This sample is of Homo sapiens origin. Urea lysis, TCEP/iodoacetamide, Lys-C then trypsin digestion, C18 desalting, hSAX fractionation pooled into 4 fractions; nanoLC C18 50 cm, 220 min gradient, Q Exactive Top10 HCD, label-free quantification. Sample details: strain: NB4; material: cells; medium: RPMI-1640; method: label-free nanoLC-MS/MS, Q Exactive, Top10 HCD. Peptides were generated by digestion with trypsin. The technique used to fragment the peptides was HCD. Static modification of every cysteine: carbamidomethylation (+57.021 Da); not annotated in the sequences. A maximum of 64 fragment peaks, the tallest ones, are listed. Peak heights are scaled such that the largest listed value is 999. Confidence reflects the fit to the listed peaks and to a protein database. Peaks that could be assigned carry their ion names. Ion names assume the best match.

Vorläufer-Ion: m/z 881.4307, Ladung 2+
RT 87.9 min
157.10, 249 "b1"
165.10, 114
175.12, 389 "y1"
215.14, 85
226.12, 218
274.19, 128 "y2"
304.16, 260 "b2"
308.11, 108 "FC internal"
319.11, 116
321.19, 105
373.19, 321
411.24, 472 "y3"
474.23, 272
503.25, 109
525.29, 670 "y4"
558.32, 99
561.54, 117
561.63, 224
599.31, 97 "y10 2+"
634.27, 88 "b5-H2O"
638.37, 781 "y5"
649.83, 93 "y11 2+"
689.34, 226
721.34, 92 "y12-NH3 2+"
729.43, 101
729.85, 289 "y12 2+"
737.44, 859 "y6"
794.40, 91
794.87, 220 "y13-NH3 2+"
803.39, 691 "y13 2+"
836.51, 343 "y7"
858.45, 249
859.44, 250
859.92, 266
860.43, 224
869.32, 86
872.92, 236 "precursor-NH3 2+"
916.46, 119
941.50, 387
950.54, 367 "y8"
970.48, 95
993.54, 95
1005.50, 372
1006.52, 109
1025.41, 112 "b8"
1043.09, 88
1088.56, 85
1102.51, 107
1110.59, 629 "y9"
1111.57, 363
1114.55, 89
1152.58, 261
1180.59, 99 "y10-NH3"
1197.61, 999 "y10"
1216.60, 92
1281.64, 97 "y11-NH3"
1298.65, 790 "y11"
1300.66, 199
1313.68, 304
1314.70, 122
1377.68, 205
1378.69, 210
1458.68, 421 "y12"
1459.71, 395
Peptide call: [Carbamyl]-LFCTSCNVVLNHVR
Estimated confidence: 99%
Mods: carbamylation on the N-terminus | Chemical formula: C74H120N24O22S2 | Mass error: +1.0 ppm | Cleavages seen: 13 of 13 | Taxon: Homo sapiens | Observed mass: 1760.847 Da | Residues the ladder does not order: none